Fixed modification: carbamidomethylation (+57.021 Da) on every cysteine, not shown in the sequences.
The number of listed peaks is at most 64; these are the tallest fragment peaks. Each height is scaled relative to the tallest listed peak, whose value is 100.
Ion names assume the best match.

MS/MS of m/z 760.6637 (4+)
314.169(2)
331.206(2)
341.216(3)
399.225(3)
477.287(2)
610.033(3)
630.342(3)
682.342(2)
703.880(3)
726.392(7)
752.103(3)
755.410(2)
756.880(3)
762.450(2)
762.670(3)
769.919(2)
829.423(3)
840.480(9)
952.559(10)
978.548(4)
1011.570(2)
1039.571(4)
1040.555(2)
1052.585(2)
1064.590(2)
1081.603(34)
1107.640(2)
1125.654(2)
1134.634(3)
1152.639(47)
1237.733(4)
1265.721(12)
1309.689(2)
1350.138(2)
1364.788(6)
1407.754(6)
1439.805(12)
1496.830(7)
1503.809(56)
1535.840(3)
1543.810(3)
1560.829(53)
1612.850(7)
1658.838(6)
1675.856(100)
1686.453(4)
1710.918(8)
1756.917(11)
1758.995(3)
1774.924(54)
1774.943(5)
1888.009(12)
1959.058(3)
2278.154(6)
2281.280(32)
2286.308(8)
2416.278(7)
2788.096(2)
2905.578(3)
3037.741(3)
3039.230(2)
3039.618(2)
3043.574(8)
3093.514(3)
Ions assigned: y16 at 1675.856; y14 at 1503.809; y17 at 1774.924; y15 at 1560.829; b10 at 1152.639; b9 at 1081.603; y18 at 1888.009; b11 at 1265.721; y14-CH4SO at 1439.805; y17-H2O at 1756.917; b8 at 952.559; y17-CH4SO at 1710.918; y15-CH4SO at 1496.830; b6 at 726.392; b12 at 1364.788; y16-NH3 at 1658.838; a11 at 1237.733; y9 at 978.548; y3 at 341.216; y13(2+) at 703.880; y15-NH3 at 1543.810; b10-H2O at 1134.634; y19 at 1959.058; y16-H2O(2+) at 829.423; internal-ALVD at 399.225; internal-LEA at 314.169
Proposed sequence: TNFIHLILEALVDGPPM[Oxidation]LASAHVSRPPK 0.90
Mods: oxidation on M17
Mass error: -3.9 ppm
Cleavages seen: 11 of 27
Protein match: Inactive glycosyltransferase 25 family member 3 (Cercam, A3KGW5)
Protein positions: 282-309
Organism: Mus musculus

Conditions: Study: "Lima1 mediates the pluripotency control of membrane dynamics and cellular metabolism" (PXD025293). Organism of origin: Mus musculus. Proximity-biotinylated lysates (1 mg) digested with LysC/trypsin; biotinylated peptides enriched with anti-biotin antibody beads; C18 Stage tips; nanoElute C18 90 min gradient; timsTOF Pro positive mode PASEF. Experimental condition: treatment: proximity-dependent biotinylation of Lima1 interactors; extract: anti-biotin antibody enrichment of biotinylated peptides. Peptides were produced with trypsin as the protease. Measured on timsTOF Pro. Processing: isotope clusters collapsed and converted to charge 1; other peaks left as measured.